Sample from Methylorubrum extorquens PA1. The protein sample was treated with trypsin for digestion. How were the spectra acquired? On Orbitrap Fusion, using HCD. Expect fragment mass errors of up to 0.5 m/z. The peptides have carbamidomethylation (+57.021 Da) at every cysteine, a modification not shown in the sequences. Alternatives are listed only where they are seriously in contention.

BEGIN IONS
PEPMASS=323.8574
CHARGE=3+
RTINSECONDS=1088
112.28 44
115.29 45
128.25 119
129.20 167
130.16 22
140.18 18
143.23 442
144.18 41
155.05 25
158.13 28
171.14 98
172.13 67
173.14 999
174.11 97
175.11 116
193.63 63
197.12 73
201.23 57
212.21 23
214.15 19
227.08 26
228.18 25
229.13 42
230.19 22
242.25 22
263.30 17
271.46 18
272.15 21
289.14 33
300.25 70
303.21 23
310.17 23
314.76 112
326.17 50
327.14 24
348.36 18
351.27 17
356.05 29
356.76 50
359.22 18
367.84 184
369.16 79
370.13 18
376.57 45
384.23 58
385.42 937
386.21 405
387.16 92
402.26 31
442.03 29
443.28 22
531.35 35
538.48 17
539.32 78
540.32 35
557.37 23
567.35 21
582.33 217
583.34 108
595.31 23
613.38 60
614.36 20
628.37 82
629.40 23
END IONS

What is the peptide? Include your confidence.
SIGLGRPGGR
Est. probability: 99%
Other possibilities: none

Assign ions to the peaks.
175.11: y1
289.14: y3
385.42: y8++
201.23: b2
582.33: y6-NH3
173.14: a2
583.34: y6-NH3 M+1